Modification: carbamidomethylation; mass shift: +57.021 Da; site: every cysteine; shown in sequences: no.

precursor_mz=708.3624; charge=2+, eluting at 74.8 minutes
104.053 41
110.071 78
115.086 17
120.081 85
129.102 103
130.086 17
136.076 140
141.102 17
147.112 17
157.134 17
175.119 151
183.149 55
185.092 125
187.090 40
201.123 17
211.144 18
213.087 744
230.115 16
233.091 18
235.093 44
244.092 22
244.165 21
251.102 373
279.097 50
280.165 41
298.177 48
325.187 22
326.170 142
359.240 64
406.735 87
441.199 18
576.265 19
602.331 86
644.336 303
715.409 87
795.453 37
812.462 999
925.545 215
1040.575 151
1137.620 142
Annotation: no assignments
ID: no confident match
Observed mass: 1414.710 Da

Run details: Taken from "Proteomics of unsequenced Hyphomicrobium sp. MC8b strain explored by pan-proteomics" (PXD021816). Species: Hyphomicrobium sp. MC8b. Experimental condition: strain: MC8b; material: cells; medium: mineral minimal medium; time: exponential phase; genome: PRJEB40967. Proteolysis: trypsin. Tandem mass spectra were obtained on Q Exactive HF.